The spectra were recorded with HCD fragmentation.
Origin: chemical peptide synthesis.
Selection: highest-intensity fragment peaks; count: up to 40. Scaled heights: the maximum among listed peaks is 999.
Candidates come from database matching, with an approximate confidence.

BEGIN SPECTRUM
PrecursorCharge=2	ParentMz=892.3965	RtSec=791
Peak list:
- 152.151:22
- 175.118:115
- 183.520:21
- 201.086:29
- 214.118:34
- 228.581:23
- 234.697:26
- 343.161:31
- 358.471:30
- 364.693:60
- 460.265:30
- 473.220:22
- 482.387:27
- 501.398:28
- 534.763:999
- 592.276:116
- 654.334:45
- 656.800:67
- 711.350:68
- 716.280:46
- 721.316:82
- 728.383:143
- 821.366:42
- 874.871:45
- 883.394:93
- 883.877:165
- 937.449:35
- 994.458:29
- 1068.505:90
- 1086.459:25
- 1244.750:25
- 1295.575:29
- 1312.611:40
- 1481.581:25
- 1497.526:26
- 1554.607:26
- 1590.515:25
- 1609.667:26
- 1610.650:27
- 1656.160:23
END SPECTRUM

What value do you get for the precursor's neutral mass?
Applying (m/z − 1.00728) × 2 yields 1782.778 Da.

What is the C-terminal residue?
Arginine [R].

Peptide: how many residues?
It has 17 residues.

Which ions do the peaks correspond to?
175.118 y1 +R
460.265 y3 +RE
728.383 y6 +GPN
1068.505 y10
534.763 y10(2+)
592.276 y11(2+) +D
1312.611 y12 +E
656.800 y12(2+)
721.316 y13(2+) +E
821.366 y15(2+) +AE
214.118 b3 +AAA
343.161 b4 +E
716.280 b7 +EED
1609.667 b16
654.334 y5-17
711.350 y6-17
937.449 y8-17
994.458 y9-17
1295.575 y12-17
883.394 p-18(2+)
883.877 p-17(2+)
201.086 int(AE)

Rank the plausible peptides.
1. AAAEEEDGGPEGPNRER 99%

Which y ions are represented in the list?
y1, y3, y6, y10, y11, y12, y13 and y15.

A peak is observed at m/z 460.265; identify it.
The annotation at m/z 460.265 is y3, which stands for the last 3 residues (RER), charge 1+.